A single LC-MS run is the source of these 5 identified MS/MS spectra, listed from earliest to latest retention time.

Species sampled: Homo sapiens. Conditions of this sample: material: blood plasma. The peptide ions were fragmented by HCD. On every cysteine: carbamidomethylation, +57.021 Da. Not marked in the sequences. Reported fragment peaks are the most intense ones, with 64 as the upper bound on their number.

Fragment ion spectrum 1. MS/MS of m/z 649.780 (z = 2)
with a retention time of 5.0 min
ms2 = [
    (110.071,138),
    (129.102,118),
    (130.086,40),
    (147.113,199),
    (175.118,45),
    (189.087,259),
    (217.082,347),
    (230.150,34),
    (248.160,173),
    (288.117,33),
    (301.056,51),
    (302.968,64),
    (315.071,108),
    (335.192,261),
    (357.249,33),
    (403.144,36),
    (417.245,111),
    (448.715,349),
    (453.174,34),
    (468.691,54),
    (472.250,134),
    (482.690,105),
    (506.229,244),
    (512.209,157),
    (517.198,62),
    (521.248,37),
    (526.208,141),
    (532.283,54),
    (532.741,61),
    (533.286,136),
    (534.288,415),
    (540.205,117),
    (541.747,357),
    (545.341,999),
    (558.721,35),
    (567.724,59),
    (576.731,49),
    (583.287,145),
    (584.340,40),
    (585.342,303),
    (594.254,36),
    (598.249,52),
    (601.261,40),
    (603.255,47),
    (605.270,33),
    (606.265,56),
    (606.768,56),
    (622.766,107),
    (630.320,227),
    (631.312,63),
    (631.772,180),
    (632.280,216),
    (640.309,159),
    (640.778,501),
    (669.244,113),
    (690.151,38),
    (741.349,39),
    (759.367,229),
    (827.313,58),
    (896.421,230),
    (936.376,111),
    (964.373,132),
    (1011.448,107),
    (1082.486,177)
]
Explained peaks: y1 +K 147.113, y2 +T 248.160, y3 +S 335.192, y4 +H 472.250, y6 +GT 630.320, y7 +E 759.367, y8 +H 896.421, y8^2+ 448.715, y9 +D 1011.448, y9^2+ 506.229, y10 +A 1082.486, y10^2+ 541.747, y11^2+ +E 606.265, b2 +SE 217.082, b3 +A 288.117, b4 +D 403.144, b5 +H 540.205, b6 +E 669.244, b8 +GT 827.313, b9 +H 964.373, b9^2+ 482.690, b10^2+ +S 526.208, b11^2+ +T 576.731, y1-H2O 129.102, y1-NH3 130.086, y2-H2O 230.150, y7-H2O 741.349, y10-H2O^2+ 532.741, b10-H2O^2+ 517.198, b11-H2O^2+ 567.724, a2 189.087, a5 512.209, a9 936.376, prec-H2O^2+ 640.778, int(EADH) 453.174, immonium H 110.071, y11^2+ isotope 606.768
Assignment: SEADHEGTHSTK
Est. probability: 90%
Next best: nothing close
Theoretical neutral mass: 1297.5535 Da

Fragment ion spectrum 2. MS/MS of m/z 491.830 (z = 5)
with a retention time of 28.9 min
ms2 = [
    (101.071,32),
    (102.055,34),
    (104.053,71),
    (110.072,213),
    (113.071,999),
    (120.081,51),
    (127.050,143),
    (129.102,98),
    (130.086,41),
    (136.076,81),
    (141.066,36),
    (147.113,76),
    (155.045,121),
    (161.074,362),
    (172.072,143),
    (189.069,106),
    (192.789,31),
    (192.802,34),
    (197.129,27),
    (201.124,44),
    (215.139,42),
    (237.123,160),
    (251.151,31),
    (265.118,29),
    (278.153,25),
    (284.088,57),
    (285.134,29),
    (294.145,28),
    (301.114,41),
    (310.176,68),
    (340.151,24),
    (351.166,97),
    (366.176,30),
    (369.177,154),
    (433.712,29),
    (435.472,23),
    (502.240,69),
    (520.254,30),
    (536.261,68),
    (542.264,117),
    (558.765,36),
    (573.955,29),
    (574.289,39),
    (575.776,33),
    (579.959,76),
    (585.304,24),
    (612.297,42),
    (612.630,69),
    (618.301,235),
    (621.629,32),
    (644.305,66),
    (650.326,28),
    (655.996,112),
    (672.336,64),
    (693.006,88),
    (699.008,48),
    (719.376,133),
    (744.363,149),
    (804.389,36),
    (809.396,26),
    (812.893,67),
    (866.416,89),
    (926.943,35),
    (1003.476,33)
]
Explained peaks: y1 +K 147.113, y2 +Y 310.176, y4 +FQ 585.304, y5 +S 672.336, y6 +H 809.396, y7 +G 866.416, y7^2+ 433.712, y8 +H 1003.476, y8^2+ 502.240, y9^2+ +F 575.776, y10^2+ +H 644.305, y12^2+ +TV 744.363, y13^2+ +H 812.893, y13^3+ 542.264, y14^3+ +L 579.959, y15^2+ +D 926.943, y15^3+ 618.301, y16^3+ +I 655.996, y17^3+ +E 699.008, b2 +GM 189.069, y1-H2O 129.102, y1-NH3 130.086, a2 161.074, int(TV) 201.124, int(LH) 251.151, int(HF) 285.134, int(DLH) 366.176, immonium Q 101.071, immonium E 102.055, immonium M 104.053, immonium H 110.072, immonium F 120.081, immonium Y 136.076
Assignment: GMGN[+0.9840]EIDLHTVHFHGHSFQYK
Est. probability: 95%
Next best: nothing close
Theoretical neutral mass: 2454.1175 Da

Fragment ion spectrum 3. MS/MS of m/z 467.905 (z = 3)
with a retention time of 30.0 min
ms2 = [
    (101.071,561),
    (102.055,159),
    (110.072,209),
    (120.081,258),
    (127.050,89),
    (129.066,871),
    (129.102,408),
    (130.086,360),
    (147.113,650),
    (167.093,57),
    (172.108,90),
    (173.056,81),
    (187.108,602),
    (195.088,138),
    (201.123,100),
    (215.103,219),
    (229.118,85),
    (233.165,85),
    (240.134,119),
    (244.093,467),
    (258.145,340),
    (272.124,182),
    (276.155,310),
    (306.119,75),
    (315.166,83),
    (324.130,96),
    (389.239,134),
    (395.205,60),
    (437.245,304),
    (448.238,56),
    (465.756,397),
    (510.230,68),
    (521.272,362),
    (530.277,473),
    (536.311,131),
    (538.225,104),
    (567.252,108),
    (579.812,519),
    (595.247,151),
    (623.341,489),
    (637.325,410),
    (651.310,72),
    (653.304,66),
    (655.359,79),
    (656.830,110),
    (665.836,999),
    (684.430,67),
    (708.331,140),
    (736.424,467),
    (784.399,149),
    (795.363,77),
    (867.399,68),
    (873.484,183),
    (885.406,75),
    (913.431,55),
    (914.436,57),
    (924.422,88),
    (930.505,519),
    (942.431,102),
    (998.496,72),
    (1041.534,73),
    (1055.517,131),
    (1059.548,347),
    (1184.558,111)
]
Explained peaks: y1 +K 147.113, y2 +E 276.155, y3 +L 389.239, y4 +F 536.311, y5 +S 623.341, y6 +L 736.424, y7 +H 873.484, y7^2+ 437.245, y8 +G 930.505, y8^2+ 465.756, y9 +E 1059.548, y9^2+ 530.277, y10^2+ +V 579.812, y11^2+ +D 637.325, y12^2+ +G 665.836, b2 +AG 129.066, b3 +D 244.093, y1-H2O 129.102, y1-NH3 130.086, y2-H2O 258.145, y9-H2O 1041.534, y9-H2O^2+ 521.272, y12-H2O^2+ 656.830, a2 101.071, int(GH-CO) 167.093, int(GD) 173.056, int(DV-CO) 187.108, int(GH) 195.088, int(LS) 201.123, int(DV) 215.103, int(VE) 229.118, int(GDV) 272.124, int(EGH-H2O) 306.119, int(EGH) 324.130, int(GHLS) 395.205, immonium E 102.055, immonium H 110.072, immonium F 120.081
Assignment: AGDVEGHLSFLEK
Est. probability: 99%
Next best: nothing close
Theoretical neutral mass: 1400.6936 Da

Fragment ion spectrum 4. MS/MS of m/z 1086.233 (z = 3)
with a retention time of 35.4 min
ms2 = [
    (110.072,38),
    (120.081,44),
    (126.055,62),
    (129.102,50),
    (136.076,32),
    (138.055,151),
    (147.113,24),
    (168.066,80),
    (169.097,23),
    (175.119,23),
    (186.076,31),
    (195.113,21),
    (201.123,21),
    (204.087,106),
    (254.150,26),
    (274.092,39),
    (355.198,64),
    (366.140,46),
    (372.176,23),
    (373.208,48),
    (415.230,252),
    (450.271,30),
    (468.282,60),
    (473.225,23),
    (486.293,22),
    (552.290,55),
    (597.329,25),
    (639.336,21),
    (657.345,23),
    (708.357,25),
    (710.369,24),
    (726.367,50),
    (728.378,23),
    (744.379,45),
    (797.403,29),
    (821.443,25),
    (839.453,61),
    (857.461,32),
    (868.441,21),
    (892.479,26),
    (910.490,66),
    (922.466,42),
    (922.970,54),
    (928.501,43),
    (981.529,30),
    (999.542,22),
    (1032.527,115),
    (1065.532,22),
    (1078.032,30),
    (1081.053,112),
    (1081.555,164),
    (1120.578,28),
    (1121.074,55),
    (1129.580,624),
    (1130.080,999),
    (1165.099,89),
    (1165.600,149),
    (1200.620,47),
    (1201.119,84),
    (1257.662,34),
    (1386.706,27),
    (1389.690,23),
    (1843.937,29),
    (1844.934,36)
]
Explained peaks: y1 +K 147.113, y4 +PGN 415.230, y5 +H 552.290, y13 1389.690, y19^2+ 1032.527, y20^2+ +P 1081.053, y21^2+ +P 1129.580, y22^2+ +A 1165.099, y23^2+ +A 1200.620, b4 373.208, b5 +I 486.293, b7 +EE 744.379, b8 +L 857.461, b9 +A 928.501, b10 +A 999.542, y1-H2O 129.102, y21-H2O^2+ 1120.578, y21-NH3^2+ 1121.074, b3-H2O 254.150, b4-H2O 355.198, b5-H2O 468.282, b6-H2O 597.329, b7-H2O 726.367, b8-H2O 839.453, b9-H2O 910.490, b10-H2O 981.529, int(AP) 169.097, int(PP) 195.113, int(TV) 201.123, int(IEE) 372.176, int(TIEE) 473.225, immonium H 110.072, y20^2+ isotope 1081.555, y21^2+ isotope 1130.080, y22^2+ isotope 1165.600, y23^2+ isotope 1201.119
Assignment: ATVTIEELAAPPPPVLMHHGESSQVLHPGNK
Est. probability: 90%
Next best: nothing close
Theoretical neutral mass: 3255.6710 Da

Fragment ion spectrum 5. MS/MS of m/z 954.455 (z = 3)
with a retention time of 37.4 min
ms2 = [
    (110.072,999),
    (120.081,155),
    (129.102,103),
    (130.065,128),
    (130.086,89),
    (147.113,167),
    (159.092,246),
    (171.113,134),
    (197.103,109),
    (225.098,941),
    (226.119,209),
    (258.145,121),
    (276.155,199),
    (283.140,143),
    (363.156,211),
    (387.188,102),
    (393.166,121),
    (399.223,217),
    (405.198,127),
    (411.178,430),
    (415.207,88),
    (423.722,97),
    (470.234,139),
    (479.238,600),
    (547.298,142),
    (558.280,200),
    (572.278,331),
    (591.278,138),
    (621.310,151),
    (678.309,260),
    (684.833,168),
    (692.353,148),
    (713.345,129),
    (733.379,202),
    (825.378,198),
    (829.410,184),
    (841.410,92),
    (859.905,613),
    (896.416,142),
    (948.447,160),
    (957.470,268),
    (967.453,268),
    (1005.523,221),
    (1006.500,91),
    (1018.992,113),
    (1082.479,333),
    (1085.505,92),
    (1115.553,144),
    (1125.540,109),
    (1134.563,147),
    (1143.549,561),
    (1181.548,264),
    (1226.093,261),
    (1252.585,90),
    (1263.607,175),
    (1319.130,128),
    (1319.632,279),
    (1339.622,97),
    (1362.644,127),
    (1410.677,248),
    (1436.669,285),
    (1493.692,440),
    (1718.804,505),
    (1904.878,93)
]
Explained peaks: y1 +K 147.113, y2 +E 276.155, y3 +E 405.198, y4 +W 591.278, y5 +S 678.309, y6 +F 825.378, y7 +A 896.416, y8 +A 967.453, y9 +D 1082.479, y10 +V 1181.548, y11 +A 1252.585, y12 +S 1339.622, y13 +P 1436.669, y14 +G 1493.692, y16 +PQ 1718.804, y16^2+ 859.905, y17 +W 1904.878, y19^2+ +HQ 1085.505, y22^2+ +PIA 1226.093, y23^2+ +W 1319.130, y24^2+ +S 1362.644, b2 +HS 225.098, b3 +W 411.178, b5 +PI 621.310, b6 +A 692.353, b7 +H 829.410, b7^2+ 415.207, b8 +Q 957.470, b8^2+ 479.238, b9 +W 1143.549, b9^2+ 572.278, b11^2+ +PQ 684.833, b12^2+ +G 713.345, b19^2+ 1018.992, y1-H2O 129.102, y1-NH3 130.086, y2-H2O 258.145, y3-H2O 387.188, b3-H2O 393.166, b8-H2O^2+ 470.234, b9-H2O 1125.540, a2 197.103, a9 1115.553, prec-H2O^3+ 948.447, int(AV) 171.113, int(PQ) 226.119, int(PQG) 283.140, int(PIAHQ) 547.298, int(PIAHQW) 733.379, immonium H 110.072, immonium F 120.081, immonium W 159.092, y23^2+ isotope 1319.632
Assignment: HSWPIAHQWPQGPSAVDAAFSWEEK
Est. probability: 99%
Next best: nothing close
Theoretical neutral mass: 2860.3358 Da